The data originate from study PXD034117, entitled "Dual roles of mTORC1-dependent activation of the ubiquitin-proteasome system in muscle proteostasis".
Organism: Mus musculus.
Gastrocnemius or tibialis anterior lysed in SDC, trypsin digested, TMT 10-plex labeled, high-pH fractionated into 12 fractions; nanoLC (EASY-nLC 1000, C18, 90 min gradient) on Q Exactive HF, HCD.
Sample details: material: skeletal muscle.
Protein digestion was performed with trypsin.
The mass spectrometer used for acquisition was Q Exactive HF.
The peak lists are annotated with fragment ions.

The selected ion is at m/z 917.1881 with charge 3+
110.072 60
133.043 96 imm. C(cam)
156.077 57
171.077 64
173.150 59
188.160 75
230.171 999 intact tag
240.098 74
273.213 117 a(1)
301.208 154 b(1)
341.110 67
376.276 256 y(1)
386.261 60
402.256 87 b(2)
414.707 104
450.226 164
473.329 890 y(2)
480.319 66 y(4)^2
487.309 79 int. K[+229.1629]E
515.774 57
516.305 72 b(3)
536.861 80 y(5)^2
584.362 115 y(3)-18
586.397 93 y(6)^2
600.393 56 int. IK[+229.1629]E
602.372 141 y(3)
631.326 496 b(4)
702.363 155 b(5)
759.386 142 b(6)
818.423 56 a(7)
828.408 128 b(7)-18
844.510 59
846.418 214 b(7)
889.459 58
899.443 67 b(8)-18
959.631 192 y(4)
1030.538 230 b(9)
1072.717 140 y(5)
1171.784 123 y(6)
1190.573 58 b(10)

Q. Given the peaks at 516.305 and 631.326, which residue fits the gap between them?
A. Spacing 115.021 -> aspartate (D), residue mass 115.027.

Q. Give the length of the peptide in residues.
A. Residue count: 20.

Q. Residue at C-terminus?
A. K, lysine.

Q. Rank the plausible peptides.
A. [+229.1629]-ATNDAGSALC[+57.0215]TSSIVIK[+229.1629]EPK[+229.1629]
Confidence: almost certain, 99%

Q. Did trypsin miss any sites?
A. Uncut after K17; total 1.

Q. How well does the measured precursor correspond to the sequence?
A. The calculated m/z equals 917.1839; accordingly, the error equals +4.5 ppm.